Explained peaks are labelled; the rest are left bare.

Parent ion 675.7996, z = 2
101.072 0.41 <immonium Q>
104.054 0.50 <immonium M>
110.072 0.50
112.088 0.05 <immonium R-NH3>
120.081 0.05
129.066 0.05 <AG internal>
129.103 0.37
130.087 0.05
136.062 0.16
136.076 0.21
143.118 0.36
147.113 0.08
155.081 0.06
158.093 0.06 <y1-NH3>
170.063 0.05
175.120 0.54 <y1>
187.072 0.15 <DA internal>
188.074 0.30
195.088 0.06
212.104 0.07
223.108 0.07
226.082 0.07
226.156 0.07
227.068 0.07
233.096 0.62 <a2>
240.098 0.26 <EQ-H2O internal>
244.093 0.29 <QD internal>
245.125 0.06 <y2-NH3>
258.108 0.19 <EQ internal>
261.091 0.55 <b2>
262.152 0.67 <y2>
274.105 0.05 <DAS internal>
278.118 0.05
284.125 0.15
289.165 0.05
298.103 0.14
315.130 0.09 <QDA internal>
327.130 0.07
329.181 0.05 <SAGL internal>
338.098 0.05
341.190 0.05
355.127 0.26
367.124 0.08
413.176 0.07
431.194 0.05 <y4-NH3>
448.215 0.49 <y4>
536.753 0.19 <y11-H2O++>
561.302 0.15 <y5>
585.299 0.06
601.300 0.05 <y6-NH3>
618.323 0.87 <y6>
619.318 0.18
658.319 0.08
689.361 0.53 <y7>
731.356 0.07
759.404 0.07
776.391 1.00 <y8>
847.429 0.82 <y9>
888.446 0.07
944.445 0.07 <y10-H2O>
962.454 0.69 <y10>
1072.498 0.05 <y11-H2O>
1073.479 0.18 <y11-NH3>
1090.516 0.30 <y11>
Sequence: MEQDASAGLGESR (confidence 99%)
Modifications: none; Molecular formula: C52H87N17O23S; Theoretical neutral mass: 1349.5881 Da; Matched intensity: 71%; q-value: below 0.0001; Taxon: Neurospora crassa; Precursor neutral mass: 1349.585 Da; Order not fixed by the main ion series: M1-E2, G10-E11

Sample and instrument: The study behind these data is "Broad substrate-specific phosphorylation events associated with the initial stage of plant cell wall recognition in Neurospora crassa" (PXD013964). The biological source of the sample is Neurospora crassa. Experimental condition: strain: FGSC 2489; genotype: wild type; medium: Vogel's salts, pre-grown on 2% sucrose; treatment: D-xylose; dose: 2 mM; time: 2 minute. The protease used was trypsin. The experiment used Q Exactive as its mass spectrometer.